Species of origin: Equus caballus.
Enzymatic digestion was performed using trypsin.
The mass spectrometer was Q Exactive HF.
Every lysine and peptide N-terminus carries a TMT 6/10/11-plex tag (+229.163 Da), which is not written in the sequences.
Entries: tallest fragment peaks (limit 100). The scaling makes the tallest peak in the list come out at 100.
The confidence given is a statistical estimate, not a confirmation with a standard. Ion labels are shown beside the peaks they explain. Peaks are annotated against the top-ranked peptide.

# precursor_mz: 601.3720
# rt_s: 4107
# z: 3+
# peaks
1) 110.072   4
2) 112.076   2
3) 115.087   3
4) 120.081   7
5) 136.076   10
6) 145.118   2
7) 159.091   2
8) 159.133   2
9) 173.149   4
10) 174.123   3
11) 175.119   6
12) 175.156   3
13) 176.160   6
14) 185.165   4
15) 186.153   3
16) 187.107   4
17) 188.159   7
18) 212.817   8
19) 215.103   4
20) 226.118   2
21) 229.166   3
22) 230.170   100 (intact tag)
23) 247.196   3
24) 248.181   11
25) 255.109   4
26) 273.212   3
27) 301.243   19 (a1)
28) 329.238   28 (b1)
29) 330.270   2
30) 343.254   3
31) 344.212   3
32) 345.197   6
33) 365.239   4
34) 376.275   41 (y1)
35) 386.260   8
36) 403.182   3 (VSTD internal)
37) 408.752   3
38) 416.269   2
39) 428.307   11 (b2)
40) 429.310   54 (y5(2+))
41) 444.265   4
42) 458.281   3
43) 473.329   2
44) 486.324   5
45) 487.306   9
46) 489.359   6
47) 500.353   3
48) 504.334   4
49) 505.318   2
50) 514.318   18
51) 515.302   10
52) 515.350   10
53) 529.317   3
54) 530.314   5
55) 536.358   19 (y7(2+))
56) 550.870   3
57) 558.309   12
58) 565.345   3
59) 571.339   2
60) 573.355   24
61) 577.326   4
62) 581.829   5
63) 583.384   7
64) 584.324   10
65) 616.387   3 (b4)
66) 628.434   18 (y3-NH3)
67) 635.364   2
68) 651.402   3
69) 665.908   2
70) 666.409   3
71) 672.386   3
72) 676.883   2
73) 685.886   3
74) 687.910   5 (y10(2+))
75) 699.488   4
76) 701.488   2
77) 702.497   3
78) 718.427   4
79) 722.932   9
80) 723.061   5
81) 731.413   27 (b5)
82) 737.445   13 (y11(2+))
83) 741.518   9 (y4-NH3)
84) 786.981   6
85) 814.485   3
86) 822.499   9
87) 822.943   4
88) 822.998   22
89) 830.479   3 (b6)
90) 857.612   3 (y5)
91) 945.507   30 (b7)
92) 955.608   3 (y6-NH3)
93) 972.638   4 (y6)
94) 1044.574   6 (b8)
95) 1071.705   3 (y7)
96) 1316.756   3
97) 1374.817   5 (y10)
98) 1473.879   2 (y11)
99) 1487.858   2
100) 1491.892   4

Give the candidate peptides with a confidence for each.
{"VVSTDVDVILRK": "98%"}

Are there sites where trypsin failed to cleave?
1 left uncut: after R11.

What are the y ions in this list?
y1, y5, y6, y7, y10 and y11.

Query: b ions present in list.
b1, b2, b4, b5, b6, b7 and b8.